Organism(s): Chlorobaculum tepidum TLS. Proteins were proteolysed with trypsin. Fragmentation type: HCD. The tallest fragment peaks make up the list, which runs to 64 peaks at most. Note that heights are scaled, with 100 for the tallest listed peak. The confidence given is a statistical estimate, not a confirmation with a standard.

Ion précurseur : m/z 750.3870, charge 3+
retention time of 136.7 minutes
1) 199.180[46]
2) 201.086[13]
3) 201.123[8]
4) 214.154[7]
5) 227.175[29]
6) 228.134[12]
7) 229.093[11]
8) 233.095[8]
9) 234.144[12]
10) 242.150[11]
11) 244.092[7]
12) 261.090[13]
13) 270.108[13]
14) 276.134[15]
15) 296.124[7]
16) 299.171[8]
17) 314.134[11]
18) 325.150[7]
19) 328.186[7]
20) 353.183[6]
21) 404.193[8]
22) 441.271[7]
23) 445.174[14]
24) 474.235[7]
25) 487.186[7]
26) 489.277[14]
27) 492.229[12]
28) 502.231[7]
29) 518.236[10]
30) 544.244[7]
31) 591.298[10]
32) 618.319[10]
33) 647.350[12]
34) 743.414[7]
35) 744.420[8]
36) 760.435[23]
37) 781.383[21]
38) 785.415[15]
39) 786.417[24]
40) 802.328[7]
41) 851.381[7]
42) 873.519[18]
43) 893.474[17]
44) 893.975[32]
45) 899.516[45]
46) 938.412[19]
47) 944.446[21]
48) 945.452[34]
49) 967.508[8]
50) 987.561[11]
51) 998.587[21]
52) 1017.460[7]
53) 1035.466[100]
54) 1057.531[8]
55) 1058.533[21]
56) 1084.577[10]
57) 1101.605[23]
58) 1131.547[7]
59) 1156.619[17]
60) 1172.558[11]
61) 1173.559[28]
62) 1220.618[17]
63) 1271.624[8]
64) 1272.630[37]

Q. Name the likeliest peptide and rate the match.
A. KIGQGYLINNLPSEMVEESK
P(correct): 99%

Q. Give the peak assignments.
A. 234.14 = y2; 492.23 = y4; 591.30 = y5; 851.38 = y7; 938.41 = y8; 1035.47 = y9; 518.24 = y9++; 647.35 = b6; 760.44 = b7; 873.52 = b8; 987.56 = b9; 1101.61 = b10; 1017.46 = y9-H2O; 743.41 = b7-NH3; 1084.58 = b10-NH3; 296.12 = PSE-H2O internal; 299.17 = IGQ internal; 314.13 = PSE internal; 445.17 = PSEM internal; 544.24 = PSEMV internal
Likely co-fragmented peptide: LIVDLYYEGGLSR (2+, m/z 749.40): 227.18 = b2; 441.27 = b4; 489.28 = y5; 618.32 = y6; 781.38 = y7; 944.45 = y8; 1057.53 = y9; 1172.56 = y10; 1271.62 = y11